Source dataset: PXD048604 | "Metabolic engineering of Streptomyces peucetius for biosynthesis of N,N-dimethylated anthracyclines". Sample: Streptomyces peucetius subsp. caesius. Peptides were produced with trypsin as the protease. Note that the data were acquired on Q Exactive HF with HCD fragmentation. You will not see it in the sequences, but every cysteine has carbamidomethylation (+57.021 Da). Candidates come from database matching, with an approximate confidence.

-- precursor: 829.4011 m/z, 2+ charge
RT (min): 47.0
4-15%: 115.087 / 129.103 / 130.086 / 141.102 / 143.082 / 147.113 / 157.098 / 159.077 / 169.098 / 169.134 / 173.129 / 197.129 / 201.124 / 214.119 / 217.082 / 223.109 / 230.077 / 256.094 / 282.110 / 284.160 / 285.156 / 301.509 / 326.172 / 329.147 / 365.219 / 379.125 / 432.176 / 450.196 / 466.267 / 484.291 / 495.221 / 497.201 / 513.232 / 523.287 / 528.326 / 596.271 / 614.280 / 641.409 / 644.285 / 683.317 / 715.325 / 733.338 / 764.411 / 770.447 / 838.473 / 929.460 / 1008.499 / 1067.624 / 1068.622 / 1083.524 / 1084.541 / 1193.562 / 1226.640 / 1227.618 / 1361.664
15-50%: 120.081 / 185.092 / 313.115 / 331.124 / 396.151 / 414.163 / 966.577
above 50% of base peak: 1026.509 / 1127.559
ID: GGDTTVTPVFCGTAFK
ID confidence: 99%
Molecular formula: C73H112N18O24S
Error: +3.6 ppm
Cleavages seen: 11 of 15
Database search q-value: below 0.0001
Organism: Streptomyces peucetius
Observed mass: 1656.788 Da
Peak assignments: 147.113 [y1+], 365.219 [y3+], 466.267 [y4+], 523.287 [y5+], 683.317 [y6+], 929.460 [y8+], 1026.509 [y9+], 1127.559 [y10+], 1226.640 [y11+], 230.077 [b3+], 331.124 [b4+], 432.176 [b5+], 129.103 [y1-H2O+], 130.086 [y1-NH3+], 1008.499 [y9-H2O+], 313.115 [b4-H2O+], 414.163 [b5-H2O+], 513.232 [b6-H2O+], 614.280 [b7-H2O+], 159.077 [int(GT)], 169.134 [int(PV-CO)], 173.129 [int(TV-CO)], 197.129 [int(PV)], 201.124 [int(TV)], 217.082 [int(DT)], 120.081 [immonium F]